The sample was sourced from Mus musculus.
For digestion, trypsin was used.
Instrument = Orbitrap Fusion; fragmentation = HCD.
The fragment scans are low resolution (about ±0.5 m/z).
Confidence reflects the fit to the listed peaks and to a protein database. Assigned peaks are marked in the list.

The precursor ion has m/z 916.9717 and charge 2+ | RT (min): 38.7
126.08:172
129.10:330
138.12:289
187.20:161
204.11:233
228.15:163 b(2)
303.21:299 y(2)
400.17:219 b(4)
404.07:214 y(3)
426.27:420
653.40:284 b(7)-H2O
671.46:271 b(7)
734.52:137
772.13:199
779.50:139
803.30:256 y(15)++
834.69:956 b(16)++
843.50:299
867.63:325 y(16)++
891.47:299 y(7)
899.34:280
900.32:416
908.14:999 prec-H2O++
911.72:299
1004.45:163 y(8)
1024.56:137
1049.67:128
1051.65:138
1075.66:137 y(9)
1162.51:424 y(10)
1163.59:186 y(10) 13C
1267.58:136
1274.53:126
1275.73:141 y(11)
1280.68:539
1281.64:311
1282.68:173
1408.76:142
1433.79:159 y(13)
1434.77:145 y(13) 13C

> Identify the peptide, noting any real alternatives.
VKGDGTISAITEKETHF
Reliability: 99%

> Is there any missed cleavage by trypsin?
2 altogether: after K2 and K13.

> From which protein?
Sodium- and chloride-dependent GABA transporter 3 (Slc6a11, P31650), residues 611 to 627.

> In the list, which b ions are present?
b2, b4, b7 and b16.

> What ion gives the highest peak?
Assignment for m/z 908.14: prec-H2O++, i.e. the whole peptide after loss of water.